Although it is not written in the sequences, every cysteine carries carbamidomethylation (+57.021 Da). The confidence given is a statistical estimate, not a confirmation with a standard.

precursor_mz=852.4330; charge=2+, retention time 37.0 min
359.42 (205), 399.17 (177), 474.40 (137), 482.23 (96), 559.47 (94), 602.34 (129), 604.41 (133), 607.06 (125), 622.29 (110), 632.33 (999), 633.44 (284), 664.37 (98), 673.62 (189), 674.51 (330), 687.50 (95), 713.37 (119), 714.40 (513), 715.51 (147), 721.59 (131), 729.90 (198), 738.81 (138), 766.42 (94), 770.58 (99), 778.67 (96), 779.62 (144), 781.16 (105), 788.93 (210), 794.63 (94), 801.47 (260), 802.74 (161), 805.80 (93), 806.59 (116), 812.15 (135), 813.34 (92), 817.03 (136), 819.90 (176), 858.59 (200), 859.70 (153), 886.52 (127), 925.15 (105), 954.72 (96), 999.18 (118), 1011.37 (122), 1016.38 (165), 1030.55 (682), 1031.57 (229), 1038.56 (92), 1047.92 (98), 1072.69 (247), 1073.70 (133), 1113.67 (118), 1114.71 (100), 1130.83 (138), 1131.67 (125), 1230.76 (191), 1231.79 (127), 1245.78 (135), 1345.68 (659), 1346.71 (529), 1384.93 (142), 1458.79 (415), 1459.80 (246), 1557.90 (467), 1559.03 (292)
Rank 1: RYPSQPEGDTVDLVK 99%
Modified residues: none | Elemental formula: C74H118N20O26 | Monoisotopic mass: 1702.8526 Da | Explained intensity: 55% | Cleavages seen: 8 of 14 | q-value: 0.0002 | Protein: N-acetyl-alpha-glucosaminidase (NAGLU, A0AC11CHM5) | Protein positions: 714-728 | Protein's organism: Ovis aries | Residues whose order the peaks leave open: R1-Y2, P3-Q5, P6-E7, G8-D9, T10-V11
Labelled peaks: 632.33: b5, 1030.55: b9, 1345.68: b12, 1346.71: b12 13C, 1557.90: b14, 1458.79: b13, 674.51: y6, 1559.03: b14 13C, 633.44: b5 13C, 1072.69: y10, 1459.80: b13 13C, 1031.57: b9 13C, 359.42: y3, 858.59: b7, 1230.76: b11, 779.62: b14++, 1384.93: y13, 474.40: y4, 604.41: a5, 1073.70: y10 13C, 1231.79: b11 13C, 1113.67: b10-H2O, 1114.71: b10-H2O 13C

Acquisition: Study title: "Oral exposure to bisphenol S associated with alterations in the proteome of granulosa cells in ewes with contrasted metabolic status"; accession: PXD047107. Organism(s): Ovis aries. The study examines how chronic oral bisphenol S exposure (0 or 50 µg/kg/day) affects the granulosa cell proteome of ewes on restricted or well-fed diets, in a 2x2 design with 4 pooled biological replicates per group. Sample conditions: strain: Ile-de-France; material: granulosa cells from preovulatory follicles; fraction: gel band 1. The peptides come from proteins digested with trypsin. Analysis was carried out on LTQ Orbitrap Velos. Low-resolution MS/MS; allow 0.5 m/z on fragment masses.